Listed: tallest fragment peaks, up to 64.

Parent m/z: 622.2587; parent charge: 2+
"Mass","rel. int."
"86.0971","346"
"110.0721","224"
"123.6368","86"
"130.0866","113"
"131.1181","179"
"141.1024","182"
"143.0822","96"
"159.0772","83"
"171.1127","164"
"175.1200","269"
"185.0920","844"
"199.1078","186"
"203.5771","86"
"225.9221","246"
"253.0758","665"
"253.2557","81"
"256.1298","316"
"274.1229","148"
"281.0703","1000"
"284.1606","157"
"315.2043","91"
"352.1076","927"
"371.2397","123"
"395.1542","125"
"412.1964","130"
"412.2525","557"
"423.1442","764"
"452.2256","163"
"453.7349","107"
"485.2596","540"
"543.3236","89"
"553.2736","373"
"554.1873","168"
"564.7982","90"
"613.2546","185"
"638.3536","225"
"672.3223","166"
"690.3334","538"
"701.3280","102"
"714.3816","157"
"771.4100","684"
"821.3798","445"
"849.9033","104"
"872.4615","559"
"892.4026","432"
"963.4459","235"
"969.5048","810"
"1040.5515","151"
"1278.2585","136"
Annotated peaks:
175.1200 y1 +R
452.2256 y3 +YN
553.2736 y4 +T
690.3334 y5 +H
821.3798 y6 +M
892.4026 y7 +A
963.4459 y8 +A
281.0703 b2 +C(pyrocam)H
352.1076 b3 +A
423.1442 b4 +A
554.1873 b5 +M
672.3223 y5-H2O
253.0758 a2
613.2546 parent-H2O^2+
143.0822 internal AA
274.1229 internal AAM
110.0721 imm H
Match: C(pyrocam)HAAMHTYNR, leaning, 75%

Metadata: Material from Streptomyces peucetius subsp. caesius was analysed. Enzyme used for proteolysis: trypsin. For these measurements the instrument was Q Exactive HF and fragmentation was done by HCD.